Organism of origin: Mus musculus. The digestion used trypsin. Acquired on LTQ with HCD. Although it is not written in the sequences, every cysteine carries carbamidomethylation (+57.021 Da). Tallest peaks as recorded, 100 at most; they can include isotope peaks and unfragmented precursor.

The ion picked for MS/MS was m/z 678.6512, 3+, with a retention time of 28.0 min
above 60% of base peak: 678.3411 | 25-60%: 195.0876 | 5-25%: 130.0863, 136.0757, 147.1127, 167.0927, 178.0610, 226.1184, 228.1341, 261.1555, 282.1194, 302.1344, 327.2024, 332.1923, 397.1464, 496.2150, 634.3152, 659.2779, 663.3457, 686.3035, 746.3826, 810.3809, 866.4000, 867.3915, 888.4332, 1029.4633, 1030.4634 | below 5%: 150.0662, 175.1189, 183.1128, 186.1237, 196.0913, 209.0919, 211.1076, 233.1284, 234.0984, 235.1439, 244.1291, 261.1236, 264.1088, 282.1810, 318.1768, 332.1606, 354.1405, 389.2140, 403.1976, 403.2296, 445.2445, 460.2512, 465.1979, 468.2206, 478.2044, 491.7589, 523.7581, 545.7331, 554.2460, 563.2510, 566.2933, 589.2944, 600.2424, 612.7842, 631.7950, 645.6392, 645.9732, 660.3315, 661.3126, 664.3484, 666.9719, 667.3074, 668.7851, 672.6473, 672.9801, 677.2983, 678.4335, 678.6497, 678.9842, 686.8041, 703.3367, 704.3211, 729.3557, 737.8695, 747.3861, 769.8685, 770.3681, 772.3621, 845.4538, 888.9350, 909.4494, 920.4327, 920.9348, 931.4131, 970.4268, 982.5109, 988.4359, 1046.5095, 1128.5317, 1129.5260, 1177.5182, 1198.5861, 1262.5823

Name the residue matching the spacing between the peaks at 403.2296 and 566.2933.
It works out to 163.0637, which fits tyrosine (Y) (residue mass 163.0633).

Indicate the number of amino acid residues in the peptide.
It has 18 residues.

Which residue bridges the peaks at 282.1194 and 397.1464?
Peak-to-peak difference 115.0270; matches aspartate (D), residue mass 115.0269.

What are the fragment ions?
147.1127 y_1; 261.1555 y_2; 332.1923 y_3; 403.2296 y_4; 566.2933 y_5; 663.3457 y_6; 810.3809 y_7; 909.4494 y_8; 1046.5095 y_9; 523.7581 y_9 2+; 1262.5823 y_11; 631.7950 y_11 2+; 769.8685 y_13 2+; 920.4327 y_16 2+; 195.0876 b_2; 282.1194 b_3; 397.1464 b_4; 496.2150 b_5; 659.2779 b_6; 772.3621 b_7; 988.4359 b_9; 563.2510 b_10 2+; 612.7842 b_11 2+; 686.3035 b_12 2+; 130.0863 y_1-NH3; 244.1291 y_2-NH3; 746.3826 y_7-CH4SO; 845.4538 y_8-CH4SO; 982.5109 y_9-CH4SO; 491.7589 y_9-CH4SO 2+; 1198.5861 y_11-CH4SO; 737.8695 y_13-CH4SO 2+; 888.4332 y_16-CH4SO 2+; 264.1088 b_3-H2O; 478.2044 b_5-H2O; 970.4268 b_9-H2O; 554.2460 b_10-H2O 2+; 167.0927 a_2; 468.2206 a_5; 672.6473 precursor-H2O 3+; 678.6497 precursor 3+; 233.1284 int PY-CO; 261.1236 int PY; 302.1344 int SDV; 332.1606 int PYA; 354.1405 int SEH; 403.1976 int PYAA; 465.1979 int SDVY; 136.0757 imm Y; 196.0913 b_2 13C; 664.3484 y_6 13C; 672.9801 precursor-H2O 3+ 13C; 678.9842 precursor 3+ 13C; 686.8041 b_12 2+ 13C; 747.3861 y_7-CH4SO 13C; 770.3681 y_13 2+ 13C; 888.9350 y_16-CH4SO 2+ 13C; 920.9348 y_16 2+ 13C

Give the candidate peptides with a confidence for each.
GHSDVYISEHVM[Oxidation]PYAANK 99%
Another precursor seems to contribute: INVYYNEAAGNK/2 at m/z 678.33, with 228.1341 b_2; 318.1768 y_3; 327.2024 b_3; 389.2140 y_4; 460.2512 y_5; 589.2944 y_6; 703.3367 y_7; 866.4000 y_8; 1029.4633 y_9; 1128.5317 y_10